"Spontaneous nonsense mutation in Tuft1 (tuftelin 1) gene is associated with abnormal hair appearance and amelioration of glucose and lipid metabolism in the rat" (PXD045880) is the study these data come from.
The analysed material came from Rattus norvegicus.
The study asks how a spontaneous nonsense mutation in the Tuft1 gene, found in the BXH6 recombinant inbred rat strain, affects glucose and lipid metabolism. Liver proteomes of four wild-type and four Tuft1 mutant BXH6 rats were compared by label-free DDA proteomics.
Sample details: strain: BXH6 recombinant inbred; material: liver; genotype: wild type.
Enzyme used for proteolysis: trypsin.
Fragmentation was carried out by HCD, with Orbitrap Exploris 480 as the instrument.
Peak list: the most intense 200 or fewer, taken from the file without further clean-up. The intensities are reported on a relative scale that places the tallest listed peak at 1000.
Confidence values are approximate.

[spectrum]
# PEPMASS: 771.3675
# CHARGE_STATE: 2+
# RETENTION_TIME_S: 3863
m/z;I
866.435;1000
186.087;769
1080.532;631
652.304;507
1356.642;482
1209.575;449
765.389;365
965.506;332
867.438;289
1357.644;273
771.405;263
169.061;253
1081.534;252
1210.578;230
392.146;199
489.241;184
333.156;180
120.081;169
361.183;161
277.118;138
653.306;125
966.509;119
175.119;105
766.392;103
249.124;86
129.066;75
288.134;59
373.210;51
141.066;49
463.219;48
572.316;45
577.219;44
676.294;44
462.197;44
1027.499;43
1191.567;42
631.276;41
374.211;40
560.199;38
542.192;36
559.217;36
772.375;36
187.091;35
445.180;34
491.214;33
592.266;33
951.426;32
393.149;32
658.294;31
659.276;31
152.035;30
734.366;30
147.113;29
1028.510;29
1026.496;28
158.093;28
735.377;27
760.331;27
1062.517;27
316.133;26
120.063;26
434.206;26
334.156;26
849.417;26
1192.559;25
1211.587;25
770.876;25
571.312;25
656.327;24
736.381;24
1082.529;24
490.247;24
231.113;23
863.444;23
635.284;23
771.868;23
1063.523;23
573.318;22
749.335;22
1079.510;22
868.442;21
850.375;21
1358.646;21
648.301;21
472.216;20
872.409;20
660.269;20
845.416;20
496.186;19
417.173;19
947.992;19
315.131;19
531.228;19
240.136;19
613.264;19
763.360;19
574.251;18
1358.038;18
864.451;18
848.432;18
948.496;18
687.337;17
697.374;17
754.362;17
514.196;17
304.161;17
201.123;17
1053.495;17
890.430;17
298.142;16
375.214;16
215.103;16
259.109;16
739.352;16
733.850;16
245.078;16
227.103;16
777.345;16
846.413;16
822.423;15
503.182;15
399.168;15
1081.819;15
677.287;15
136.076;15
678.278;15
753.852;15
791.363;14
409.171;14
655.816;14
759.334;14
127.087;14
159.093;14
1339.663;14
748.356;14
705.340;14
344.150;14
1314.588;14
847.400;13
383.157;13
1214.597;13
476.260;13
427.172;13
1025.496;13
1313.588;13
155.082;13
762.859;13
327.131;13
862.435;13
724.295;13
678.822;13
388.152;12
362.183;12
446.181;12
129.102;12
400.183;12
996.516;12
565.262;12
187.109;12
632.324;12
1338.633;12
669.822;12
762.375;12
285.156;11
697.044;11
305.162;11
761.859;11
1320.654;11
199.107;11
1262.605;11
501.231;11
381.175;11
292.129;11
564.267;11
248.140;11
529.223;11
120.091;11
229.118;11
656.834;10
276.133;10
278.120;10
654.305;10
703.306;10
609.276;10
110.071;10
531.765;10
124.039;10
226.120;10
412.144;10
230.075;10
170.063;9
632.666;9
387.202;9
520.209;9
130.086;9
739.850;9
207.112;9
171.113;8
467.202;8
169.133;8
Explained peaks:
y1: 175.119
y2: 304.161
y3: 361.183
y4: 489.241
y5: 652.304
y6: 765.389
y7: 866.435
y8: 965.506
y9: 1080.532
y10: 1209.575
y11: 1356.642
y11(2+): 678.822
b2: 186.087
b3: 333.156
b4: 462.197
b6: 676.294
b7: 777.345
b8: 890.430
b9: 1053.495
y4-17: 472.216
y5-17: 635.284
y6-17: 748.356
y7-18: 848.432
y7-17: 849.417
y9-18: 1062.517
y9-18(2+): 531.765
y10-18: 1191.567
y11-18: 1338.633
y11-18(2+): 669.822
y12-18(2+): 733.850
b2-17: 169.061
b3-17: 316.133
b5-18: 559.217
b5-17: 560.199
b7-18: 759.334
b8-18: 872.409
a2: 158.093
a4: 434.206
a6: 648.301
a8: 862.435
a9: 1025.496
p-17(2+): 762.859
int DV-28: 187.109
int VT: 201.123
int DV: 215.103
int ED: 245.078
int QF-28: 248.140
int FE-28: 249.124
int FE-18: 259.109
int QF: 276.133
int FE: 277.118
int YQ: 292.129
int QGE: 315.131
int FED: 392.146
int FEDV: 491.214
F immonium: 120.081
Y immonium: 136.076
b2-17 isotope: 170.063
b2 isotope: 187.091
int FE isotope: 278.120
b3 isotope: 334.156
y3 isotope: 362.183
int FED isotope: 393.149
y4 isotope: 490.247
y5 isotope: 653.306
y5 2nd isotope: 654.305
p-17(2+) isotope: 763.360
y6 isotope: 766.392
y7 isotope: 867.438
y7 2nd isotope: 868.442
y8 isotope: 966.509
y9-18 isotope: 1063.523
y9 isotope: 1081.534
y9 2nd isotope: 1082.529
y10 isotope: 1210.578
y10 2nd isotope: 1211.587
y11 isotope: 1357.644
y11 2nd isotope: 1358.646
Peptide: GQFEDVTLYQGER, 99%
Elemental formula: C67H100N18O24; Matched intensity: 76%; Bonds covered: 11 of 12; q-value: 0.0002; Precursor neutral mass: 1540.720 Da; Residues the ladder does not order: G1-Q2